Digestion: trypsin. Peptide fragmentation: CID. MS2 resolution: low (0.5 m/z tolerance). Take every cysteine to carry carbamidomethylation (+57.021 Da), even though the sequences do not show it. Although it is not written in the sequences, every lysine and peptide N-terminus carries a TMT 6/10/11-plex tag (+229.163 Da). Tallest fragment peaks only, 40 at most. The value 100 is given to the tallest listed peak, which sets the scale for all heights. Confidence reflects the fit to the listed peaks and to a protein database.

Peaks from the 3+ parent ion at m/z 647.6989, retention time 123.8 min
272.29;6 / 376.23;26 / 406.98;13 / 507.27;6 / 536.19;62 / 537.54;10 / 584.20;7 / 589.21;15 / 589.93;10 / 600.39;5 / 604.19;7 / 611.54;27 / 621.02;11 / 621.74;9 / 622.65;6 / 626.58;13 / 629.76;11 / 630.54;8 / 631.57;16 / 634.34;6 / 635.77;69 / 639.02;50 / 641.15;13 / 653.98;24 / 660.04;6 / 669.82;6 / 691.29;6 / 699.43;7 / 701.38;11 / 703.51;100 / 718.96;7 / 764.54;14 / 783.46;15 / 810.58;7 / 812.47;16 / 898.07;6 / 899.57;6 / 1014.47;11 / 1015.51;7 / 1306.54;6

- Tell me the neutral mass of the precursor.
  (m/z − 1.00728) × 3 = 1940.075 Da.

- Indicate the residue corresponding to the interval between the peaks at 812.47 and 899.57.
  The residue mass of serine (S) is 87.03, which matches the gap of 87.10.

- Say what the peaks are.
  {"376.23": "y1 +K", "536.19": "y2 +C", "635.77": "y3 +V", "764.54": "y4 +E", "621.74": "y8^2", "699.43": "b5", "812.47": "b6 +L", "406.98": "b6^2", "899.57": "b7 +S", "1014.47": "b8 +D", "589.21": "b9^2 +Y", "1306.54": "b10 +E", "653.98": "b10^2", "703.51": "b11^2 +V", "783.46": "b12^2 +C", "1015.51": "b8 13C"}

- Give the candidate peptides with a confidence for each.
  GVVTLLSDYEVCK, high

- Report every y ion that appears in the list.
  y1, y2, y3, y4 and y8.

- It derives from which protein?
  mRNA turnover protein 4 homolog (MRTO4, Q9UKD2, Homo sapiens), residues 165 to 177; the same sequence is also encoded elsewhere (other genes: 2).

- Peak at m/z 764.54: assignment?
  That's y4 at m/z 764.54, in other words the last 4 residues (EVCK), charge 1+.